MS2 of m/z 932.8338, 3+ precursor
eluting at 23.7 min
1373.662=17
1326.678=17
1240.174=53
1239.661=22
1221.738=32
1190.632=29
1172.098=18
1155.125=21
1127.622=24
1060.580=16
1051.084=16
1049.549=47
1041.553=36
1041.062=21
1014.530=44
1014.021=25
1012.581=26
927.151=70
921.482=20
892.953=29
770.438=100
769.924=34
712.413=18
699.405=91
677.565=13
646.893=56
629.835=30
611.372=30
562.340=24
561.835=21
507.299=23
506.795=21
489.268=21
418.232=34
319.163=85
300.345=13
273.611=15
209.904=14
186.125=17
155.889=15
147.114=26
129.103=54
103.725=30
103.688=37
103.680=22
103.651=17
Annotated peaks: y(1)-H2O = 129.103, y(1) = 147.114, b(2) = 186.125, y(3) = 319.163, y(4) = 418.232, y(5) = 489.268, y(10)++ = 506.795, y(10)++ isotope = 507.299, b(11)++ = 561.835, b(11)++ isotope = 562.340, b(12)++ = 611.372, y(12)++ = 629.835, b(13)++ = 646.893, y(7) = 699.405, b(14)++ = 712.413, b(15)++ = 769.924, y(8) = 770.438, b(17)++ = 892.953, precursor-NH3+++ = 927.151, y(10) = 1012.581, b(19)++ = 1014.021, b(19)++ isotope = 1014.530, b(20)++ = 1049.549, y(11) = 1127.622, b(12) = 1221.738, b(24)++ = 1239.661, b(24)++ isotope = 1240.174, y(13) = 1373.662
Peptide candidates:
* GKGIVVREPSVVAMDMDNKAPLAVGDK (prob. 0.99)
Mods: none
Share of listed intensity explained: 74%
Protein: Cell shape-determining protein MreB (mreB, A0A8S0W1K4)
Protein's organism: Acididesulfobacillus acetoxydans
Residues whose order the peaks leave open: G1-K2, G3-V11, N18-K19, P21-L22, G25-D26

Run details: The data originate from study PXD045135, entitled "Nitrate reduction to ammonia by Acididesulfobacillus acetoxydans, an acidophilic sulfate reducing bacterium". Species sampled: Acididesulfobacillus acetoxydans. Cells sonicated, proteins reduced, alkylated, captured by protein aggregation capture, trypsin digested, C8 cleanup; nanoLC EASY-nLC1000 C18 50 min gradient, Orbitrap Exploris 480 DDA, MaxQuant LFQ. Digestion enzyme: trypsin. Which instrument and fragmentation? Orbitrap Exploris 480 and HCD.